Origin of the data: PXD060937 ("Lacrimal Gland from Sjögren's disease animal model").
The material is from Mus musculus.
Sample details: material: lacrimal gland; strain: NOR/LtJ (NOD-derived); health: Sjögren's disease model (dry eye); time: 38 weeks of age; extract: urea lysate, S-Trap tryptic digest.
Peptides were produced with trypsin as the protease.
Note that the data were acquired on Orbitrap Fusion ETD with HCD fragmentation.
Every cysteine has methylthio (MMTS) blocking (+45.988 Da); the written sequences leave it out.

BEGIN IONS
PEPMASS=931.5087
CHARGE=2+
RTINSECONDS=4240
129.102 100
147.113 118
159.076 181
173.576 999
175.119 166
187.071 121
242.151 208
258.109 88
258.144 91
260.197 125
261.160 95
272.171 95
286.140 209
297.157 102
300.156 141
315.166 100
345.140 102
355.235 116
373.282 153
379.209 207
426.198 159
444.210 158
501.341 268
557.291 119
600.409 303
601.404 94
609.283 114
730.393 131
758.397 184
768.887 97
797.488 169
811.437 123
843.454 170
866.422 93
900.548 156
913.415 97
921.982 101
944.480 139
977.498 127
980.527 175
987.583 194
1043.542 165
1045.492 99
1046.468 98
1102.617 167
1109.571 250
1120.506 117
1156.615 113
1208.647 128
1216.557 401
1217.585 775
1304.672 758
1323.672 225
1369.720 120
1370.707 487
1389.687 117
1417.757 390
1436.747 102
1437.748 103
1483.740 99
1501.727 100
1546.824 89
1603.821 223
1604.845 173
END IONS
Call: LQLALDVEHLGEQIQR
Confidence in the match: 0.99
Close rivals: -
Modified residues: none; Chemical formula: C81H136N24O26; Monoisotopic mass: 1861.0058 Da; Protein match: Conserved oligomeric Golgi complex subunit 2 (Cog2, Q921L5); Protein positions: 686-701; Species: Mus musculus
Annotation:
175.119	y1
242.151	b2
355.235	b3
730.393	y6
980.527	y8
1109.571	y9
1208.647	y10
1323.672	y11
1436.747	y12
1437.748	y12 iso1
1603.821	y14-NH3
Apparently also in the isolation window: SAVGELSDDSSNVVQLIK, 2+, precursor 930.98. Ions: y1 147.113, b2 159.076, b3 258.144, y2 260.197, b4 315.166, y3 373.282, b5 444.210, y4 501.341, b6 557.291, y5 600.409, y8 900.548, y9 987.583, y10 1102.617, y12 1304.672, y13 1417.757